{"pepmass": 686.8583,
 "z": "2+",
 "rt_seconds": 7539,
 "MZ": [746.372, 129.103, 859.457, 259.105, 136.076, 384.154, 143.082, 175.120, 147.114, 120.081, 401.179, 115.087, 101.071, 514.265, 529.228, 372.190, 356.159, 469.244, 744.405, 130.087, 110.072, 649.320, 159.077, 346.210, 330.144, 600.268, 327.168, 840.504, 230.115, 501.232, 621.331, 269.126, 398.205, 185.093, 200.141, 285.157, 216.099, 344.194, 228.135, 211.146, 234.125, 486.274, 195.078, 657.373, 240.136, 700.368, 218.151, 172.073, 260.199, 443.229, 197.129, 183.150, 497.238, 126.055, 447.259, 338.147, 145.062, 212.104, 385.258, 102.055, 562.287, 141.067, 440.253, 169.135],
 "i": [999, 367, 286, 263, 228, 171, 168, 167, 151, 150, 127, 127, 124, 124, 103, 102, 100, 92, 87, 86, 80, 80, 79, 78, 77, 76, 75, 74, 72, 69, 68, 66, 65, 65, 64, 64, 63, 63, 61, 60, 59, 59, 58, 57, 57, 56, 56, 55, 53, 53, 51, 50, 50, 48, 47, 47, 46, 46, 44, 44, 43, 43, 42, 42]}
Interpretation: AASGNIIPSS[Formyl]TGAAK
Match probability: 0.80
Close rivals: AASGNIIPS[Formyl]STGAAK (prob. 0.05)
Positional isomers that this scan does not fully resolve.
Fragment matches under the best match:
a2	115.087
y1-H2O	129.103
y1-NH3	130.087
int(AS-H2O)	141.067
b2	143.082
int(SG)	145.062
y1	147.114
int(AS)	159.077
int(GN)	172.073
int(IP-CO)	183.150
int(PS)	185.093
y2-H2O	200.141
int(IP)	211.146
b3-H2O	212.104
int(ASG)	216.099
y2	218.151
int(NI)	228.135
b3	230.115
int(SGN)	259.105
b4-H2O	269.126
int(GNI)	285.157
int(ASGN)	330.144
y4	346.210
int(SGNI)	372.190
b5-NH3	384.154
b5	401.179
y5	447.259
b6-NH3	497.238
b6	514.265
int(PSS[Formyl]TGA)	529.228
y6	562.287
y7	649.320
y8	746.372
y9	859.457

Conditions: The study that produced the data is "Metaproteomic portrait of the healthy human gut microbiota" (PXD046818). The sample: organism: human gut metagenome; material: feces; clinical group: healthy. Digestion was done with trypsin. Setup: orbitrap, HCD.